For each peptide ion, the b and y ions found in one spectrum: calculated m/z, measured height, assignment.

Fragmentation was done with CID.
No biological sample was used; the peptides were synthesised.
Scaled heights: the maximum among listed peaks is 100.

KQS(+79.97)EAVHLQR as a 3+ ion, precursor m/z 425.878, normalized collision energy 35
175.12 = 12 <y1> | 208.63 = 2 <y3²⁺> |
212.58 = 2 <b3²⁺> | 257.16 = 7 <b2> |
277.10 = 97 <b4²⁺> | 303.18 = 26 <y2> |
312.62 = 6 <b5²⁺> | 326.70 = 22 <y5²⁺> |
362.16 = 41 <b6²⁺> | 416.26 = 100 <y3> |
426.74 = 2 <y7²⁺> | 430.69 = 6 <b7²⁺> |
487.23 = 5 <b8²⁺> | 510.24 = 19 <y8²⁺> |
551.26 = 12 <b9²⁺> | 553.32 = 45 <y4> |
574.27 = 11 <y9²⁺> | 624.24 = 7 <b5> |
652.39 = 4 <y5> | 723.43 = 16 <y6>

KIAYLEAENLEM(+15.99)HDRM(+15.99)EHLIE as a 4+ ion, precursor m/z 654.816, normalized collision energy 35
261.14 = 6 <y2> | 448.20 = 1 <y10³⁺> |
459.75 = 4 <b8²⁺> | 472.24 = 2 <y7²⁺> |
476.29 = 5 <b4> | 511.29 = 4 <y4> |
516.77 = 4 <b9²⁺> | 529.75 = 4 <y8²⁺> |
558.60 = 1 <b14³⁺> | 566.92 = 10 <y13³⁺> |
573.31 = 5 <b10²⁺> | 589.37 = 8 <b5> |
598.28 = 5 <y9²⁺> | 609.94 = 4 <y14³⁺> |
610.63 = 20 <b15³⁺> | 633.62 = 6 <y15³⁺> |
637.83 = 5 <b11²⁺> | 671.80 = 5 <y10²⁺> |
676.63 = 4 <y16³⁺> | 702.66 = 4 <b17³⁺> |
714.33 = 6 <y17³⁺> | 718.41 = 14 <b6> |
736.32 = 23 <y11²⁺> | 748.35 = 100 <b18³⁺> |
768.68 = 5 <y18³⁺> | 786.04 = 4 <b19³⁺> |
789.45 = 8 <b7> | 792.86 = 34 <y12²⁺> |
823.73 = 57 <b20³⁺> | 830.05 = 69 <y20³⁺> |
837.40 = 5 <b14²⁺> | 849.88 = 29 <y13²⁺> |
914.40 = 11 <y14²⁺> | 915.45 = 5 <b15²⁺> |
918.49 = 11 <b8> | 943.47 = 1 <y7> |
949.92 = 13 <y15²⁺> | 1014.44 = 7 <y16²⁺> |
1032.54 = 4 <b9> | 1053.49 = 1 <b17²⁺> |
1058.49 = 5 <y8> | 1070.99 = 4 <y17²⁺> |
1122.01 = 2 <b18²⁺> | 1152.52 = 1 <y18²⁺>

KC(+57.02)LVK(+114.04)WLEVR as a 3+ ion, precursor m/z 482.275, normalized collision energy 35
175.12 = 8 <y1> | 251.15 = 1 <b4²⁺> |
258.66 = 3 <y4²⁺> | 274.19 = 21 <y2> |
289.13 = 6 <b2> | 351.70 = 10 <y5²⁺> |
372.22 = 34 <b5²⁺> | 402.22 = 14 <b3> |
403.23 = 100 <y3> | 465.25 = 47 <b6²⁺> |
472.77 = 68 <y6²⁺> | 501.29 = 65 <b4> |
516.31 = 88 <y4> | 521.80 = 36 <b7²⁺> |
522.30 = 36 <y7²⁺> | 578.85 = 6 <y8²⁺> |
586.32 = 16 <b8²⁺> | 635.85 = 5 <b9²⁺> |
658.86 = 27 <y9²⁺> | 702.39 = 67 <y5> |
743.42 = 13 <b5> | 929.50 = 2 <b6> |
944.53 = 1 <y6>

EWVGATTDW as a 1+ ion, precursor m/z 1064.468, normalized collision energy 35
316.13 = 2 <b2> | 320.12 = 5 <y2> |
415.20 = 3 <b3> | 421.17 = 6 <y3> |
472.22 = 4 <b4> | 522.22 = 19 <y4> |
543.26 = 27 <b5> | 593.26 = 3 <y5> |
644.30 = 26 <b6> | 650.28 = 46 <y6> |
745.35 = 14 <b7> | 749.35 = 79 <y7> |
860.38 = 100 <b8> | 935.43 = 4 <y8>

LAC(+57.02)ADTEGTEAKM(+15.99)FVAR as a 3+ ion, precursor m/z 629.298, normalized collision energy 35
185.13 = 2 <b2> | 345.22 = 6 <y3> |
416.20 = 1 <b4> | 531.22 = 1 <b5> |
563.29 = 5 <y10²⁺> | 678.33 = 8 <y12²⁺> |
735.85 = 23 <y13²⁺> | 771.33 = 45 <b14²⁺> |
851.38 = 100 <y15²⁺> | 886.90 = 18 <y16²⁺>

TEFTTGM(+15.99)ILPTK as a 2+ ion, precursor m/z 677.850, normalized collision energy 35
231.10 = 14 <b2> | 248.16 = 4 <y2> |
345.21 = 100 <y3> | 378.17 = 8 <b3> |
458.30 = 39 <y4> | 479.21 = 5 <b4> |
562.80 = 46 <y10²⁺> | 571.38 = 7 <y5> |
580.26 = 5 <b5> | 627.33 = 2 <y11²⁺> |
637.28 = 3 <b6> | 718.42 = 4 <y6> |
775.44 = 30 <y7> | 784.32 = 2 <b7> |
876.49 = 24 <y8> | 897.40 = 25 <b8> |
977.53 = 29 <y9> | 1010.49 = 87 <b9> |
1107.54 = 2 <b10> | 1124.60 = 43 <y10> |
1208.59 = 5 <b11>

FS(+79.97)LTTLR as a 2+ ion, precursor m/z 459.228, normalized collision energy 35
175.12 = 38 <y1> | 245.65 = 3 <y4²⁺> |
288.20 = 20 <y2> | 302.19 = 8 <y5²⁺> |
315.07 = 64 <b2> | 385.69 = 4 <y6²⁺> |
389.25 = 57 <y3> | 428.16 = 20 <b3> |
490.30 = 98 <y4> | 529.21 = 10 <b4> |
603.38 = 100 <y5> | 630.25 = 11 <b5> |
743.34 = 2 <b6> | 770.38 = 29 <y6>

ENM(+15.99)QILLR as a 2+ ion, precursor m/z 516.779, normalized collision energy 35
175.12 = 26 <y1> | 288.20 = 54 <y2> |
391.13 = 2 <b3> | 395.24 = 12 <y6²⁺> |
401.29 = 100 <y3> | 452.26 = 3 <y7²⁺> |
632.27 = 4 <b5> | 642.43 = 16 <y5> |
745.35 = 3 <b6> | 789.47 = 5 <y6> |
858.44 = 4 <b7>

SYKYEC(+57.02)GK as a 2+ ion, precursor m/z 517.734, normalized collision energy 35
204.13 = 2 <y2> | 247.11 = 2 <y4²⁺> |
251.10 = 5 <b2> | 364.16 = 14 <y3> |
379.20 = 4 <b3> | 392.69 = 62 <y6²⁺> |
444.68 = 2 <b7²⁺> | 474.22 = 14 <y7²⁺> |
493.21 = 22 <y4> | 542.26 = 11 <b4> |
656.27 = 100 <y5> | 671.30 = 10 <b5> |
784.37 = 53 <y6> | 831.33 = 3 <b6> |
888.36 = 4 <b7>

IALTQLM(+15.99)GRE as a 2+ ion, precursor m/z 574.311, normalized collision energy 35
185.13 = 12 <b2> | 298.21 = 11 <b3> |
304.16 = 3 <y2> | 361.18 = 38 <y3> |
375.18 = 5 <y6²⁺> | 399.26 = 15 <b4> |
425.71 = 13 <y7²⁺> | 482.25 = 64 <y8²⁺> |
500.78 = 100 <b9²⁺> | 508.22 = 46 <y4> |
517.77 = 11 <y9²⁺> | 527.32 = 15 <b5> |
621.30 = 51 <y5> | 640.40 = 14 <b6> |
749.36 = 44 <y6> | 787.44 = 20 <b7> |
844.46 = 2 <b8> | 850.41 = 77 <y7> |
963.49 = 35 <y8> | 1000.56 = 7 <b9> |
1034.53 = 7 <y9>

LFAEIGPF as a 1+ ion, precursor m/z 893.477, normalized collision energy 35
263.14 = 9 <y2> | 320.16 = 8 <y3> |
433.24 = 24 <y4> | 461.24 = 11 <b4> |
562.29 = 10 <y5> | 574.32 = 50 <b5> |
631.34 = 63 <b6> | 633.32 = 21 <y6> |
728.40 = 100 <b7> | 780.39 = 27 <y7>

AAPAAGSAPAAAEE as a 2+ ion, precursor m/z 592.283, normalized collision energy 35
240.13 = 27 <b3> | 277.10 = 25 <y2> |
311.17 = 44 <b4> | 348.14 = 46 <y3> |
382.21 = 39 <b5> | 419.18 = 28 <y4> |
439.23 = 17 <b6> | 490.21 = 8 <y5> |
526.26 = 94 <b7> | 587.27 = 8 <y6> |
597.30 = 14 <b8> | 658.30 = 100 <y7> |
694.35 = 7 <b9> | 745.34 = 17 <y8> |
765.39 = 29 <b10> | 802.36 = 55 <y9> |
836.43 = 97 <b11> | 873.39 = 46 <y10> |
907.46 = 94 <b12> | 1036.51 = 65 <b13> |
1041.48 = 2 <y12>

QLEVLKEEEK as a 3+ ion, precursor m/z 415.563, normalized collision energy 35
276.16 = 45 <y2> | 331.67 = 55 <y5²⁺> |
388.21 = 100 <y6²⁺> | 437.75 = 55 <y7²⁺> |
485.27 = 18 <b8²⁺> | 502.27 = 64 <y8²⁺> |
534.24 = 9 <y4> | 549.79 = 18 <b9²⁺> |
558.81 = 9 <y9²⁺>

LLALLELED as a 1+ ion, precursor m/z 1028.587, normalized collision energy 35
298.21 = 1 <b3> | 411.30 = 5 <b4> |
505.21 = 1 <y4> | 524.38 = 11 <b5> |
618.30 = 6 <y5> | 653.42 = 75 <b6> |
731.38 = 8 <y6> | 766.51 = 70 <b7> |
802.42 = 7 <y7> | 895.55 = 100 <b8> |
915.50 = 1 <y8>